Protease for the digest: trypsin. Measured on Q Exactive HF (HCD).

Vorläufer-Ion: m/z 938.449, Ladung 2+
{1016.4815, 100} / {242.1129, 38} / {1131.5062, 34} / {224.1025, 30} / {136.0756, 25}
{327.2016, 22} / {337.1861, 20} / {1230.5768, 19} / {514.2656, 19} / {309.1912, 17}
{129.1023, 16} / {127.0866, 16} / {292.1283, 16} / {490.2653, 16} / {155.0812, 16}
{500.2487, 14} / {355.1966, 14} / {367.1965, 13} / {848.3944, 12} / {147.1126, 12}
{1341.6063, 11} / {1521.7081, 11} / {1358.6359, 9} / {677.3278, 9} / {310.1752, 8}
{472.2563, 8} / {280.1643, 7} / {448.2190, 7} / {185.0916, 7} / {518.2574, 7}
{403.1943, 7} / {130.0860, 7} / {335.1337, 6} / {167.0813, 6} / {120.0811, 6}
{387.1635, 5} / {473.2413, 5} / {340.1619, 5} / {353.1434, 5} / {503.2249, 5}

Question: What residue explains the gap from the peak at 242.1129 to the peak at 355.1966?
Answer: The spacing comes out at 113.0837. That corresponds to leucine or isoleucine (L/I), residue mass 113.0841.

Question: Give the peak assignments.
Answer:
  1016.4815 y9
  242.1129 b3
  1131.5062 y10
  224.1025 b3-H2O
  136.0756 imm. Y
  327.2016 a4
  337.1861 b4-H2O
  1230.5768 y11
  514.2656 y4
  129.1023 y1-H2O
  127.0866 a2
  292.1283 int YQ
  490.2653 a5
  155.0812 b2
  500.2487 b5-H2O
  355.1966 b4
  367.1965 y3
  848.3944 y7
  147.1126 y1
  1341.6063 y12-NH3
  1521.7081 y13
  1358.6359 y12
  677.3278 y5
  310.1752 y2
  185.0916 int PS
  518.2574 b5
  130.0860 y1-NH3
  335.1337 int GNY
  167.0813 int PS-H2O
  120.0811 imm. F
  340.1619 int PAGN
  503.2249 int PAGNY

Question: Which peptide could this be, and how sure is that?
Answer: GPSLYQVDPAGNYFGYK
Confidence: almost certain
Also possible: none found

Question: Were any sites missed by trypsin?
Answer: No site was missed.

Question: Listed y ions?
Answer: y1, y2, y3, y4, y5, y7, y9, y10, y11, y12 and y13.